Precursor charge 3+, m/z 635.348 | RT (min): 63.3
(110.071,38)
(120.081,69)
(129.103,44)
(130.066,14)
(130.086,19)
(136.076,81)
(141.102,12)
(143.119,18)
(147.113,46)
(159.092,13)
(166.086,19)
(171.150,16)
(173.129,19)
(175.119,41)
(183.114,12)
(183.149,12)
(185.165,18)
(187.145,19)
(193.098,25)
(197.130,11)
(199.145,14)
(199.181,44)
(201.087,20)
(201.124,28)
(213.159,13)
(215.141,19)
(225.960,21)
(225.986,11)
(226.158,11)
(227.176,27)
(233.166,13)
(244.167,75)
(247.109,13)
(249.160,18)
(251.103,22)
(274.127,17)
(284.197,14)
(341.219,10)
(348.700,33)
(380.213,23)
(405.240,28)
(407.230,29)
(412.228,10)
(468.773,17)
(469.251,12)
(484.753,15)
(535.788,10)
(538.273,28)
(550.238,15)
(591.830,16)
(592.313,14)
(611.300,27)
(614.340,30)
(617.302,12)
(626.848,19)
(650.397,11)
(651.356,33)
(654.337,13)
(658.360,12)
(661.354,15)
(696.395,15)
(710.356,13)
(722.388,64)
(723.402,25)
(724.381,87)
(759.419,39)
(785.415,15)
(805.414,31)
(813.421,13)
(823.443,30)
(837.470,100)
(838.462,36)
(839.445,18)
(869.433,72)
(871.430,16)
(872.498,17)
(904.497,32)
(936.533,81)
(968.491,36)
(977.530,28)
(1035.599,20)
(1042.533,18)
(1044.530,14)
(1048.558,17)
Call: LLSHC[+57.0215]ILVVM[+15.9949]AIMYPK - 99%
Modified residues: carbamidomethylation on C5 and oxidation on M10
Calculated monoisotopic mass: 1903.0134 Da
Explained intensity: 54%
Cleavages seen: 12 of 15
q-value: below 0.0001
Neutral mass: 1903.022 Da
Assigned peaks: 110.071 imm(H) | 129.103 y1-H2O | 130.086 y1-NH3 | 136.076 imm(Y) | 147.113 y1 | 171.150 internal VV-CO | 173.129 internal LS-CO | 183.114 internal LS-H2O | 185.165 internal LV-CO | 199.145 internal VV | 199.181 a2 | 201.124 internal LS | 213.159 internal LV | 226.158 y2-H2O | 227.176 b2 | 244.167 y2 | 407.230 y3 | 468.773 b8²⁺ | 484.753 y8²⁺ | 538.273 y4 | 591.830 b10²⁺ | 611.300 b5 | 651.356 y5 | 722.388 y6 | 724.381 b6 | 837.470 b7 | 839.445 y14²⁺ | 869.433 y7 | 904.497 y8-CH4SO | 936.533 b8 | 968.491 y8 | 1035.599 b9

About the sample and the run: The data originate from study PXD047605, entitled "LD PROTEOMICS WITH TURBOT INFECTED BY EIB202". The sample originates from Scophthalmus maximus. Sample conditions: material: liver lipid droplets; time: 48 hours post-injection; treatment: PBS injection (control). Protease: trypsin. Measured on Q Exactive HF (HCD).